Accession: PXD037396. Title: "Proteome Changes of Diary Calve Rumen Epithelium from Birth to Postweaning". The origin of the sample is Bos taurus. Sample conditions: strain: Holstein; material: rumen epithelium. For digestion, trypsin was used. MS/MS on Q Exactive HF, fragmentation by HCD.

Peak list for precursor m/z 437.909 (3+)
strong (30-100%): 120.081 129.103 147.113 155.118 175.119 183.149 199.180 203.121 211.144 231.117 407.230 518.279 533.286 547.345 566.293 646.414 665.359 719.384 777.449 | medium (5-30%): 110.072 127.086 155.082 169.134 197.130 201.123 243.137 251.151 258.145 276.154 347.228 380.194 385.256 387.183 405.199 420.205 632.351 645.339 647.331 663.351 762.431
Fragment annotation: {"imm(H)": 110.072, "y_1-H2O": 129.103, "y_1": 147.113, "b_2": 251.151, "y_2-H2O": 258.145, "y_2": 276.154, "b_3": 380.194, "y_3": 405.199, "y_4": 518.279, "b_6-H2O": 663.351}
Putative peptide: IHELTSLLEEK
Confidence: 0.99
Modifications: none | Molecular formula: C58H98N14O20 | Calculated mass: 1310.7082 Da | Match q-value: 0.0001 | From protein: POF1B actin binding protein (POF1B, A0A3Q1M9P6) | Residues: 512-522 | Protein's organism: Bos taurus | Observed mass: 1310.705 Da | Stretches of unproven order: I1-H2, L4-L7